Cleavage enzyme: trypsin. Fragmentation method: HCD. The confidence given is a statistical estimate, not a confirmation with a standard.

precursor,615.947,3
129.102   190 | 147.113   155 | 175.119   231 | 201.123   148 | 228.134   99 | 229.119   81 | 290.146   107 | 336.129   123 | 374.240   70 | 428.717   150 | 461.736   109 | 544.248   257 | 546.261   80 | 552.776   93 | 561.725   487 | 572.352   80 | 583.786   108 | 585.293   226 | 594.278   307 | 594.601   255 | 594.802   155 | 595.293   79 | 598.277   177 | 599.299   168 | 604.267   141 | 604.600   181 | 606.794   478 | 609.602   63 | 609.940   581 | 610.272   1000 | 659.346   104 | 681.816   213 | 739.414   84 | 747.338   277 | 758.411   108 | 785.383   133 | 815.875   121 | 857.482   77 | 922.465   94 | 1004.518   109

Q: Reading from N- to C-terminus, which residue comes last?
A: R, arginine.

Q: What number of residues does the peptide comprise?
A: The peptide has 15 residues.

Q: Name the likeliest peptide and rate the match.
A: QSHMEEFTPPSREDR
P(correct): 0.99

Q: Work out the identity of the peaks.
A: y1+ at 175.119, y2+ at 290.146, b3-NH3+ at 336.129, y7++ at 428.717, y13+++ at 544.248, y9++ at 552.776, precursor-H2O+++ at 609.940, precursor-NH3+++ at 610.272, y11++ at 681.816, y12++ at 747.338, y13++ at 815.875